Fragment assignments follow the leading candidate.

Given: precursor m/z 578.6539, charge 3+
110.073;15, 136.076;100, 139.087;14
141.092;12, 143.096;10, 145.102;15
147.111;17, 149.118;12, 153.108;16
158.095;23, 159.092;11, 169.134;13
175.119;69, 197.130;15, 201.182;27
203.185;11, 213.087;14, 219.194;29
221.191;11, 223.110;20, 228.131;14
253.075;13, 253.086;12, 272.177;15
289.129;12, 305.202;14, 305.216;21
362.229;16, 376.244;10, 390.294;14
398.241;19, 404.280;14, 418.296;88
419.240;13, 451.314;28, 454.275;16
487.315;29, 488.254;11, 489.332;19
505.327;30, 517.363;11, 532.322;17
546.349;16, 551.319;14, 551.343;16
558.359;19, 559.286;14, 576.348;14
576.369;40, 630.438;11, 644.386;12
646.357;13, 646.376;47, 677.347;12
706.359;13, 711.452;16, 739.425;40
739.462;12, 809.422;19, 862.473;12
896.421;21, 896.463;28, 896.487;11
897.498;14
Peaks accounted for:
m/z 175.119: y1
m/z 419.240: y3
m/z 532.322: y4
m/z 646.376: y6
m/z 809.422: y7
m/z 896.463: y8
m/z 418.296: b1
m/z 505.327: b2
m/z 576.369: b3
m/z 739.425: b4
m/z 158.095: y1-NH3
m/z 289.129: y2-NH3
m/z 487.315: b2-H2O
m/z 558.359: b3-H2O
m/z 228.131: int(GGL)
m/z 136.076: imm(Y)
Best candidate: [iTRAQ8plex]-LSAYVSYGGLLMR, 0.99
PTMs: an iTRAQ 8-plex tag on the N-terminus | Calculated mass: 1732.9489 Da | Mass error: -5.2 ppm | Cleavages seen: 10 of 12

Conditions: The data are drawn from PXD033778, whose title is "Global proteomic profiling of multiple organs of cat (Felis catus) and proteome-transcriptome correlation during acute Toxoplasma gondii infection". Sample from Felis catus. Cats were orally infected with Toxoplasma gondii PRU cysts or given PBS, and six organs were harvested on day 7 post-infection. iTRAQ 8-plex proteomics compared infected and control cats in each organ. Sample details: time: 7 days post-infection. Cleavage enzyme: trypsin. Instrument of acquisition: TripleTOF 5600.